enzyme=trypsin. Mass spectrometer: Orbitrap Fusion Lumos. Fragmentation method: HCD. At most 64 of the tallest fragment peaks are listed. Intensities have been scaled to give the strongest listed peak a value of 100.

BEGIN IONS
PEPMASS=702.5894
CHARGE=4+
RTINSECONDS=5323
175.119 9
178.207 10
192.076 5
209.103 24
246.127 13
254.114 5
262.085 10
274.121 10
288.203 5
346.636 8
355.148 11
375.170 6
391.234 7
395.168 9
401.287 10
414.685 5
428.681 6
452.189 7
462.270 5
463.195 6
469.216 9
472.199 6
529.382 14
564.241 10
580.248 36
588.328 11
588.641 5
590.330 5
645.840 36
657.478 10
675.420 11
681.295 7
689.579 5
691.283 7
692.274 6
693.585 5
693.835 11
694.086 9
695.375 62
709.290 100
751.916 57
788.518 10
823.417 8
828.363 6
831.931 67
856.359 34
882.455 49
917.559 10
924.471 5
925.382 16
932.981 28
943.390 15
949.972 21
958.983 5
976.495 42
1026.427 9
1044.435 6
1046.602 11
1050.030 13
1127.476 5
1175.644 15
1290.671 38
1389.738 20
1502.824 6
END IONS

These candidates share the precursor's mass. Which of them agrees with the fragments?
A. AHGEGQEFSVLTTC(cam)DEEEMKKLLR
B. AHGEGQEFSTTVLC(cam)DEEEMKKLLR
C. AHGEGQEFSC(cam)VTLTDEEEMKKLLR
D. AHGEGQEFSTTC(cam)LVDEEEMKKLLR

D
Number of matched b and y ions: 25 for A, 29 for B, 25 for C and 33 for D.

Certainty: 99%
Annotation: y1 at 175.119; b2 at 209.103; internal-C(cam)L-CO at 246.127; internal-TC(cam) at 262.085; internal-C(cam)L at 274.121; y2 at 288.203; b7-NH3 2+ at 346.636; b7 2+ at 355.148; internal-TC(cam)L at 375.170; b4 at 395.168; y3 at 401.287; b8 2+ at 428.681; b5 at 452.189; b9-H2O 2+ at 463.195; b9 2+ at 472.199; y4 at 529.382; b11-H2O 2+ at 564.241; b6 at 580.248; y9 2+ at 588.328; y14 3+ at 588.641; y10 2+ at 645.840; y5 at 657.478; a7 at 681.295; b7-H2O at 691.283; y11 2+ at 695.375; b7 at 709.290; y12 2+ at 751.916; y6 at 788.518; y13-NH3 2+ at 823.417; a8 at 828.363; y13 2+ at 831.931; b8 at 856.359; y14 2+ at 882.455; y7 at 917.559; y15-NH3 2+ at 924.471; b9-H2O at 925.382; y15 2+ at 932.981; b9 at 943.390; y16 2+ at 976.495; b10-H2O at 1026.427; b10 at 1044.435; y8 at 1046.602; y17 2+ at 1050.030; b11-H2O at 1127.476; y9 at 1175.644; y10 at 1290.671; y11 at 1389.738; y12 at 1502.824